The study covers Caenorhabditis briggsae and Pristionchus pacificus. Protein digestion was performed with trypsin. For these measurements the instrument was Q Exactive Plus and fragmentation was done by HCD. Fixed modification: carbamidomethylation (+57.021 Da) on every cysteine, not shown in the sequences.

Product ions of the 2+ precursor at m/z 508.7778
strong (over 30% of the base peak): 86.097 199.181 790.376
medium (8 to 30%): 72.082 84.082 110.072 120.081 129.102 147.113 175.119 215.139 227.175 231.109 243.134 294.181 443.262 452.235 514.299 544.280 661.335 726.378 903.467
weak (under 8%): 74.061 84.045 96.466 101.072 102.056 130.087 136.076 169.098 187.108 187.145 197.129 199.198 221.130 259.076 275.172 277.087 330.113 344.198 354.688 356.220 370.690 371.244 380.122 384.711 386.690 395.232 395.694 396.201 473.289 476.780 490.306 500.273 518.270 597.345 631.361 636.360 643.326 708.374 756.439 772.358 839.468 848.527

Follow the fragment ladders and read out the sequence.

The neutral mass calculated from the precursor m/z 508.7778 and charge 2+ is 1015.541 Da.

y ladder (C-terminus first), start = water + proton (19.018):
y1 147.113: +128.095 = K
y? 275.172: +128.059 = maybe Q, or A + G; order not shown
y? 443.262: +168.090 = maybe A + P; order not shown
y? 514.299: +71.037 = A
y? 661.335: +147.036 = M(+15.99)
y? 790.376: +129.041 = E
y? 903.467: +113.091 = L/I
From the end of the y ladder to the whole peptide (MH+): 113.08 = L/I

b ladder as read from the N-terminus, with a proton (1.007) as the base:
b2 227.175: +226.168 = maybe L/I + L/I
b3 356.220: +129.045 = E

Result: LLEM[+15.9949]A{168.090}{128.059}K, incomplete where a mass is shown. I and L are not distinguished.

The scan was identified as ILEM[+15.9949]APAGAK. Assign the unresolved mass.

168.090: PA, 168.090 by calculation
128.059: GA, 128.059 by calculation
The peptide's calculated mass is 1015.537 Da.

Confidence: 0.99
Peaks accounted for:
Imm-E-H2O 84.045
Imm-K-NH3 84.082
Imm-L/I 86.097
Imm-E 102.056
y1-H2O 129.102
y1-NH3 130.087
y1 147.113
int. AP 169.098
a2 199.181
int. LE-CO 215.139
b2 227.175
int. LE 243.134
int. EM[+15.9949]-H2O 259.076
y3 275.172
int. EM[+15.9949] 277.087
b3 356.220
y8-H2O 2+ 386.690
y8 2+ 395.694
y5 443.262
y9 2+ 452.235
precursor-CH4SO 2+ 476.780
y6 514.299
y7 661.335
y8-CH4SO 726.378
y8 790.376
y9-CH4SO 839.468
y9 903.467